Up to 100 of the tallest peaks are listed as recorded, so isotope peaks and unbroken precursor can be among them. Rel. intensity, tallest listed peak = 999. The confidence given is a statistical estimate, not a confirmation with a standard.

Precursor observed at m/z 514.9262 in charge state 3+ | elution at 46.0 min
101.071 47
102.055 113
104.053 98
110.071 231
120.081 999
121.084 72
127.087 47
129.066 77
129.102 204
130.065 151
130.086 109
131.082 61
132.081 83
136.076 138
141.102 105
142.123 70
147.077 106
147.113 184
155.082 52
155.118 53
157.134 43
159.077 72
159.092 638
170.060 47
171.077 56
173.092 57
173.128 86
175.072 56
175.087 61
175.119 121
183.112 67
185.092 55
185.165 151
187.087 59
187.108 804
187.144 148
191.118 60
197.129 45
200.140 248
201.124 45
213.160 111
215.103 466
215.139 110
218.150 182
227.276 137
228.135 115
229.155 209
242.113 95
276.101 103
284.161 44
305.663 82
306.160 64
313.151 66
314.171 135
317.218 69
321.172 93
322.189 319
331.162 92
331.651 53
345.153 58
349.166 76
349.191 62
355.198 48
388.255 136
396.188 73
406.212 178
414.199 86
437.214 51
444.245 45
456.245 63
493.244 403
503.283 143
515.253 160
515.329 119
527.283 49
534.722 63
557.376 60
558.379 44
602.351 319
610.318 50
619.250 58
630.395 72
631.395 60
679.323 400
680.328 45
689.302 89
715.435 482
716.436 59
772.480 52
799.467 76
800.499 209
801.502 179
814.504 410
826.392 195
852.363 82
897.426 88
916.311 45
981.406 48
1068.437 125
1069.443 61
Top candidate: ITSAATTAFWSGMAK, probability 0.99
Modifications: none | Chemical formula: C69H107N17O21S | Bonds covered: 10 of 14 | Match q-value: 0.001 | Order not fixed by the main ion series: I1-T2, S3-A5
Marked peaks:
| m/z | ion |
|---|---|
| 104.053 | imm M |
| 120.081 | imm F |
| 121.084 | imm F+i |
| 129.102 | y1-H2O |
| 130.086 | y1-NH3 |
| 147.113 | y1 |
| 159.092 | imm W |
| 187.144 | a2 |
| 197.129 | b2-H2O |
| 200.140 | y2-H2O |
| 201.124 | y2-NH3 |
| 215.139 | b2 |
| 218.150 | y2 |
| 276.101 | internal-SGM |
| 284.161 | b3-H2O |
| 331.162 | y6-H2O(2+) |
| 331.651 | y6-NH3(2+) |
| 349.191 | y3 |
| 355.198 | b4-H2O |
| 406.212 | y4 |
| 444.245 | b5 |
| 493.244 | y5 |
| 527.283 | b6-H2O |
| 679.323 | y6 |
| 680.328 | y6+i |
| 826.392 | y7 |
| 897.426 | y8 |

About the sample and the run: For digestion, trypsin was used. Ion dissociation was performed by HCD.